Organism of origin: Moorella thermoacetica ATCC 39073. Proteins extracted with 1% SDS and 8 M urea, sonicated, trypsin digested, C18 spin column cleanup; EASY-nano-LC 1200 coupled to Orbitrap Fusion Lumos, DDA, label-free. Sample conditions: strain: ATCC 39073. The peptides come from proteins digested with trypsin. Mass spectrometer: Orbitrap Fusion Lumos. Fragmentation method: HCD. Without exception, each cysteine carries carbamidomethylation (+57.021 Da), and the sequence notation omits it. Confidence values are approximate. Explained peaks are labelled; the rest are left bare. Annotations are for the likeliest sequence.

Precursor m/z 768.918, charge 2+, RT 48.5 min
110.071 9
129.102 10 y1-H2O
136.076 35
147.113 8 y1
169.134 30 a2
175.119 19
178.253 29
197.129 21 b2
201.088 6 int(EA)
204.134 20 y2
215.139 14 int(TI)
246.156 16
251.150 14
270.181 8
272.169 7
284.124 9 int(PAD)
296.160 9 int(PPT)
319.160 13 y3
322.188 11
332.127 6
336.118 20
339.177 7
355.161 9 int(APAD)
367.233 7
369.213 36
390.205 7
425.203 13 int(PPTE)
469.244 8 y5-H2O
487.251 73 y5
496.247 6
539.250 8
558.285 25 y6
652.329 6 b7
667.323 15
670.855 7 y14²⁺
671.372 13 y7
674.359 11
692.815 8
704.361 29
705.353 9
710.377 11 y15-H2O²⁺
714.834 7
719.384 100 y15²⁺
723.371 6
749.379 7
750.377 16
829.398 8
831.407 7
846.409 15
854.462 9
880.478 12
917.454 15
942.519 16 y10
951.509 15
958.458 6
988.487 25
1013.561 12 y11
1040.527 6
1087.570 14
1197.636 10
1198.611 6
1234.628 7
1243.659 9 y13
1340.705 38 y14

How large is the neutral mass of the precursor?
1535.821 Da = 2 × (m/z − 1.00728).

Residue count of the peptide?
Peptide length = 16 residues.

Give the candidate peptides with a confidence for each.
1. VPPTEAGTILAPADGK (prob. 99%)